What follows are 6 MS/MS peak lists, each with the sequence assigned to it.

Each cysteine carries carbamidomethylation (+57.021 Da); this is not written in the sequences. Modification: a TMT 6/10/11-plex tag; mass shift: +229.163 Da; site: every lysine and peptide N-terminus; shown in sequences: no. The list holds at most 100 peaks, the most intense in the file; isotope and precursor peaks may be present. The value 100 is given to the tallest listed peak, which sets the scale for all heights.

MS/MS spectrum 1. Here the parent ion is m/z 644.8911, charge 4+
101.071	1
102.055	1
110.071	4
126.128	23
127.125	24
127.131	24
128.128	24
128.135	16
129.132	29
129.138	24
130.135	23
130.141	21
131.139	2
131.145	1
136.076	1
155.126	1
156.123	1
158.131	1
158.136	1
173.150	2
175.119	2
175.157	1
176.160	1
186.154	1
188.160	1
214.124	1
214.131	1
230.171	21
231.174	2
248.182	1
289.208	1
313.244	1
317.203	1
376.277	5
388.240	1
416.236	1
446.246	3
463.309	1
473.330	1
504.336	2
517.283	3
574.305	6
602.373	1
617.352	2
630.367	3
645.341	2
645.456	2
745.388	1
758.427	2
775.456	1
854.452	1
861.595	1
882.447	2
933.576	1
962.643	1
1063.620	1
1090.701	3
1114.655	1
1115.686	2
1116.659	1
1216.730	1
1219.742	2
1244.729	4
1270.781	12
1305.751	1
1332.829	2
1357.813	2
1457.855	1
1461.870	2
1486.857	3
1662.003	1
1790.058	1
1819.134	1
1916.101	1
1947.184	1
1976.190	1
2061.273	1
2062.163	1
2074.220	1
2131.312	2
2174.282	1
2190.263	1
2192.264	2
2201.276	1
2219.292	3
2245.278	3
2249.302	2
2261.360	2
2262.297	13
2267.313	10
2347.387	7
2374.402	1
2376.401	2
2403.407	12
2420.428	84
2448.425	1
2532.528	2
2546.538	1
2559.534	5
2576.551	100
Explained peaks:
- 101.071: Q immonium
- 102.055: E immonium
- 126.128: reporter ion
- 127.125: reporter ion
- 127.131: reporter ion
- 128.128: reporter ion
- 128.135: reporter ion
- 129.132: reporter ion
- 129.138: reporter ion
- 130.135: reporter ion
- 130.141: reporter ion
- 131.139: reporter ion
- 131.145: reporter ion
- 230.171: whole tag
- 231.174: whole tag 13C
- 289.208: a1
- 317.203: b1
- 376.277: y1
- 446.246: b2
- 504.336: y2
- 517.283: b3
- 602.373: a4
- 630.367: b4
- 758.427: b5
- 861.595: y3
- 962.643: y4
- 1090.701: y5
- 1115.686: b6
- 1216.730: a7
- 1219.742: y6
- 1244.729: b7
- 1332.829: y7
- 1357.813: b8
- 1461.870: y8
- 1486.857: b9
- 1819.134: y9
- 1947.184: y10
- 2131.312: y12
- 2201.276: b13
- 2576.551: precursor
Putative IDs:
1. SEAIQKELEQTKQK (confidence 90%)

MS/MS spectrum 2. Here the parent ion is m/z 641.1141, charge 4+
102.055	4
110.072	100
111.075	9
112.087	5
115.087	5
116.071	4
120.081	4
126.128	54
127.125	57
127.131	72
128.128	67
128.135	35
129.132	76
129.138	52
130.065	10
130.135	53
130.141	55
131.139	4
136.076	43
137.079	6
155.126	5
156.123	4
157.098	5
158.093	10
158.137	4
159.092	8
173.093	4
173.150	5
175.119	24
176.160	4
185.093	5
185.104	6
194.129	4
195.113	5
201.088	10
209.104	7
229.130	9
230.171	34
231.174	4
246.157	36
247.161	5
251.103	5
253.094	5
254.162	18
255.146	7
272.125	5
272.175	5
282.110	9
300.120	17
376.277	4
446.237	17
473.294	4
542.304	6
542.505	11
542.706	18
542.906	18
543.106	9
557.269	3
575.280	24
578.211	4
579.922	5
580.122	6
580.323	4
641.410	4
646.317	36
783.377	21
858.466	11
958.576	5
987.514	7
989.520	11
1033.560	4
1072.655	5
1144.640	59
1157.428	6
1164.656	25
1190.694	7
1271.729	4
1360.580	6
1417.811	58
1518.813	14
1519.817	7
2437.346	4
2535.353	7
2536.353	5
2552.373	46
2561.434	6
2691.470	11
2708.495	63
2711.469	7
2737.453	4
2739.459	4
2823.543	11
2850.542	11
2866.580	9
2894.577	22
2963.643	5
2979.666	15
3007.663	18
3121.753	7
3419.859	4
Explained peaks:
- 102.055: E immonium
- 112.087: R-NH3 immonium
- 120.081: F immonium
- 126.128: reporter ion
- 127.125: reporter ion
- 127.131: reporter ion
- 128.128: reporter ion
- 128.135: reporter ion
- 129.132: reporter ion
- 129.138: reporter ion
- 130.135: reporter ion
- 130.141: reporter ion
- 131.139: reporter ion
- 158.093: y1-NH3
- 175.119: y1
- 230.171: whole tag
- 231.174: whole tag 13C
- 254.162: y2-H2O
- 255.146: y2-NH3
- 272.175: y2
- 958.576: b4
- 1144.640: b6
- 1164.656: y10
- 1417.811: y12
- 2561.434: precursor
Putative IDs:
1. QKENADPRPPVQFPNLPR (confidence 90%)

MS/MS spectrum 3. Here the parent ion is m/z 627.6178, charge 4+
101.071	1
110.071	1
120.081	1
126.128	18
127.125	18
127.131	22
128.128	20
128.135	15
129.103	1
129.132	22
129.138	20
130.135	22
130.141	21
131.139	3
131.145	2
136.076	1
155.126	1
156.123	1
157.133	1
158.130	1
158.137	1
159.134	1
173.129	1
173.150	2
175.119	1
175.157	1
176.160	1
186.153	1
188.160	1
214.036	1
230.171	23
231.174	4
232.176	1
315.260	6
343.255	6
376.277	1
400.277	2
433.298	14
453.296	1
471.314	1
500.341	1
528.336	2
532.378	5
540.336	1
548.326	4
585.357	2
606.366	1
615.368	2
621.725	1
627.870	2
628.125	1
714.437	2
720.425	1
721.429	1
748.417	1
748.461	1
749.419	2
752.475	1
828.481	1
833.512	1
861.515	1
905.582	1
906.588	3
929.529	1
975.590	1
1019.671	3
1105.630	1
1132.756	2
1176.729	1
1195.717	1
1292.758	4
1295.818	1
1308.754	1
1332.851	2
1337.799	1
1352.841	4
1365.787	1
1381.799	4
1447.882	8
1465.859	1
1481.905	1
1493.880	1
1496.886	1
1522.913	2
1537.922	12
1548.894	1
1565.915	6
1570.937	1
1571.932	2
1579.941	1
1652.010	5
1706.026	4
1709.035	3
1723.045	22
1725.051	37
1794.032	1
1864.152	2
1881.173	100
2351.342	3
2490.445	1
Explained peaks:
- 101.071: Q immonium
- 120.081: F immonium
- 126.128: reporter ion
- 127.125: reporter ion
- 127.131: reporter ion
- 128.128: reporter ion
- 128.135: reporter ion
- 129.132: reporter ion
- 129.138: reporter ion
- 130.135: reporter ion
- 130.141: reporter ion
- 131.139: reporter ion
- 131.145: reporter ion
- 175.119: y1
- 230.171: whole tag
- 231.174: whole tag 13C
- 232.176: whole tag 13C2
- 315.260: a1
- 343.255: b1
- 471.314: b2
- 532.378: y2
- 540.336: b3-H2O
- 615.368: b4
- 714.437: b5
- 828.481: b6
- 929.529: b7
- 1337.799: y7
- 1465.859: y8
- 1794.032: y11
Putative IDs:
1. LQSGVNTLQGFKEDKR (confidence 90%)

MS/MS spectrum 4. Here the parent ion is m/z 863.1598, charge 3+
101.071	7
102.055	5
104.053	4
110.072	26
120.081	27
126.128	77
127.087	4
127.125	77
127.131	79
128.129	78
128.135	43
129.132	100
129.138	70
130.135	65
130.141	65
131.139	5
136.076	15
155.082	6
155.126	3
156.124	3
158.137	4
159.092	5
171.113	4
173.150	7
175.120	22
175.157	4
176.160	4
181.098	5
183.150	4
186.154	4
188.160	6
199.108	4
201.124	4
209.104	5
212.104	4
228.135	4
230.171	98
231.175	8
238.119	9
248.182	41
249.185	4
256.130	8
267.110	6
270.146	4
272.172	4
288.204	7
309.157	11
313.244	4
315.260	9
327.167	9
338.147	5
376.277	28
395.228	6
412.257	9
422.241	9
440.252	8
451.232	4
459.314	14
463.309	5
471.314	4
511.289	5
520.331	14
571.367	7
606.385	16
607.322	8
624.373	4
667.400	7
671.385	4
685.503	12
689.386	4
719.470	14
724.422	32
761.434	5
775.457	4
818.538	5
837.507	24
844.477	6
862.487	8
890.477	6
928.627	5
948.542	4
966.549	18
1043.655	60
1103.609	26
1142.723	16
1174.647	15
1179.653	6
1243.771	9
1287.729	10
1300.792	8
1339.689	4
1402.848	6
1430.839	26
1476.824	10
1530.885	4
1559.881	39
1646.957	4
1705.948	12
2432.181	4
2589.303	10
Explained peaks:
- 102.055: E immonium
- 104.053: M immonium
- 120.081: F immonium
- 126.128: reporter ion
- 127.125: reporter ion
- 127.131: reporter ion
- 128.129: reporter ion
- 128.135: reporter ion
- 129.132: reporter ion
- 129.138: reporter ion
- 130.135: reporter ion
- 130.141: reporter ion
- 131.139: reporter ion
- 230.171: whole tag
- 231.175: whole tag 13C
- 376.277: y1
- 459.314: y2-CH4SO
- 606.385: y3-CH4SO
- 719.470: y4-CH4SO
- 818.538: y5-CH4SO
- 844.477: b11-H2O^2+
- 928.627: b4
- 1043.655: b5
- 1142.723: b6
- 1243.771: b7
- 1300.792: b8
- 1705.948: b11
Putative IDs:
1. KVLEDVTGEEFVLFM[Oxidation]K (confidence 99%)

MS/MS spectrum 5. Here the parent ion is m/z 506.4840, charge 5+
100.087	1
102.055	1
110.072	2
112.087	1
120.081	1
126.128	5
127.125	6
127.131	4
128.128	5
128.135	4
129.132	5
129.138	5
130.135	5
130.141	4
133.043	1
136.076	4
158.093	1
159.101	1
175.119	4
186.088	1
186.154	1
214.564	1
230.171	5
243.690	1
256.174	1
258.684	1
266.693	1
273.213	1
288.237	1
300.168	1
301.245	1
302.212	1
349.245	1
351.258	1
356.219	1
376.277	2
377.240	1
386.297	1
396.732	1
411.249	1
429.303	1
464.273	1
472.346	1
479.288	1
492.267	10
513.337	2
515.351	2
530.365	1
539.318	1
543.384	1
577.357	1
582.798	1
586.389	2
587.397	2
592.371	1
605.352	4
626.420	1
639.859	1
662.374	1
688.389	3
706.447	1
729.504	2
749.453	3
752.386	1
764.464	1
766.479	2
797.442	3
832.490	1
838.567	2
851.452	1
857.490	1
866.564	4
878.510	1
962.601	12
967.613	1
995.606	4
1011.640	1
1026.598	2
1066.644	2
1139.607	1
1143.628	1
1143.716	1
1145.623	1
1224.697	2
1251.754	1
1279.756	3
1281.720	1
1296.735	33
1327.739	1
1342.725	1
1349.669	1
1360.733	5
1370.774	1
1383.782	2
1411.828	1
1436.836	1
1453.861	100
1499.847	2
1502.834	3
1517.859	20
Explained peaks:
- 102.055: E immonium
- 110.072: H immonium
- 120.081: F immonium
- 126.128: reporter ion
- 127.125: reporter ion
- 127.131: reporter ion
- 128.128: reporter ion
- 128.135: reporter ion
- 129.132: reporter ion
- 129.138: reporter ion
- 130.135: reporter ion
- 130.141: reporter ion
- 133.043: C(cam) immonium
- 230.171: whole tag
- 356.219: b6^3+
- 376.277: y1
- 513.337: y2
- 582.798: y7^2+
- 626.420: y3
- 729.504: b3
- 838.567: a4
- 857.490: y5
- 866.564: b4
- 967.613: a5
- 995.606: b5
- 1066.644: b6
- 1349.669: y9
Putative IDs:
1. KAAHEALGQFCCALHK (confidence 90%)

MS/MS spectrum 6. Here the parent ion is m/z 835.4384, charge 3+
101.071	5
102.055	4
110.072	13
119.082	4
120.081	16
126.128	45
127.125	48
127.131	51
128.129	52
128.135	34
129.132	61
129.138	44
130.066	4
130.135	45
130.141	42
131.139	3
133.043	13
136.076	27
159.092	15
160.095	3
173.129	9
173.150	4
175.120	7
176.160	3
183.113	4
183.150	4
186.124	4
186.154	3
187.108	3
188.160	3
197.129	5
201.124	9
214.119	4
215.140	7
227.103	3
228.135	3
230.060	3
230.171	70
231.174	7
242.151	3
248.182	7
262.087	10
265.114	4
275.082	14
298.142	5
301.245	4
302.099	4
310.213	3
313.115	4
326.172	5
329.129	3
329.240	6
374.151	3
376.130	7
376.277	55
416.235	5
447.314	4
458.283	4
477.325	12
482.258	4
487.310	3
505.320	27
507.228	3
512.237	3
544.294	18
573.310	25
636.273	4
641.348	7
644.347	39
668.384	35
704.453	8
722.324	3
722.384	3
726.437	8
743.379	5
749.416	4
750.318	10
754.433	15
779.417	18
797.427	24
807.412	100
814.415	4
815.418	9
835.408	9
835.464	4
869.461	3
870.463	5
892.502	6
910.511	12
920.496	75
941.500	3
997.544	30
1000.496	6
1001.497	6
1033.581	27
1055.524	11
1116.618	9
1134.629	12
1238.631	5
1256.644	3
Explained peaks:
- 102.055: E immonium
- 126.128: reporter ion
- 127.125: reporter ion
- 127.131: reporter ion
- 128.129: reporter ion
- 128.135: reporter ion
- 129.132: reporter ion
- 129.138: reporter ion
- 130.135: reporter ion
- 130.141: reporter ion
- 131.139: reporter ion
- 133.043: C(cam) immonium
- 136.076: Y immonium
- 173.129: int. SL-CO
- 183.113: int. SL-H2O
- 186.124: int. NV-CO
- 187.108: int. VS
- 197.129: int. LT-H2O
- 201.124: int. SL
- 214.119: int. NV
- 215.140: int. LT
- 230.171: whole tag
- 231.174: whole tag 13C
- 262.087: int. TC
- 275.082: int. CN
- 301.245: a1
- 329.240: b1
- 374.151: int. CNV
- 376.130: int. TCN
- 376.277: y1
- 458.283: b2
- 487.310: y2-H2O
- 505.320: y2
- 573.310: b3
- 644.347: b4
- 668.384: y3
- 779.417: y4-H2O
- 797.427: y4
- 807.412: b5
- 892.502: y5-H2O
- 910.511: y5
- 920.496: b6
- 997.544: y6
- 1033.581: b7
- 1116.618: b8-H2O
- 1134.629: b8
Putative IDs:
1. VEDAYILTCNVSLEYEK (confidence 99%)

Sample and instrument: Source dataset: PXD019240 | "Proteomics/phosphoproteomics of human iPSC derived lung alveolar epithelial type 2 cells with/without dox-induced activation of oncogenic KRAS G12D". In terms of species, the sample is from Homo sapiens. The protein sample was treated with trypsin for digestion. MS used: Q Exactive HF-X. Processing: isotope clusters collapsed and converted to charge 1; other peaks left as measured.